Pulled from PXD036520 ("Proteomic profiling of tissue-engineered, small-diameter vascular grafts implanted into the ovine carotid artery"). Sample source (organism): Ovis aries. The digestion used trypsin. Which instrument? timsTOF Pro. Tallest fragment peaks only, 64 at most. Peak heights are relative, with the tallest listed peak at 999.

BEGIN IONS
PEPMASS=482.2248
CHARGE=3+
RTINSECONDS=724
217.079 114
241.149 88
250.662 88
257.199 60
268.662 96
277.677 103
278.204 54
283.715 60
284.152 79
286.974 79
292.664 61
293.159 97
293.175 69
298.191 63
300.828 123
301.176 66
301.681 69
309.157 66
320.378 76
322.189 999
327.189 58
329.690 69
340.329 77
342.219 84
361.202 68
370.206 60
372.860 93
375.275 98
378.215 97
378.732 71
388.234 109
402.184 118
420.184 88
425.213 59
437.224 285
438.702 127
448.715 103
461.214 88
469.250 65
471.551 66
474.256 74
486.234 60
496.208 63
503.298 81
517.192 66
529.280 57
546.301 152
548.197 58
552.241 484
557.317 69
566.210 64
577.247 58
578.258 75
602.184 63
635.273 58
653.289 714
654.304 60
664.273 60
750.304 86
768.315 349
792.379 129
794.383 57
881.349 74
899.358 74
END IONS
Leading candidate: KKTGMMDTDDFR
Est. probability: 0.99
Modified residues: none; Molecular formula: C59H97N17O21S2; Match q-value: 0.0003; Measured neutral mass: 1443.653 Da
Assigned peaks: 257.199 b2, 322.189 y2, 420.184 y3-NH3, 438.702 b8-NH3^2, 496.208 b9-NH3^2, 529.280 b5-NH3, 546.301 b5, 552.241 y4, 635.273 y5-H2O, 653.289 y5, 750.304 y6-H2O, 768.315 y6, 792.379 b7, 881.349 y7-H2O, 899.358 y7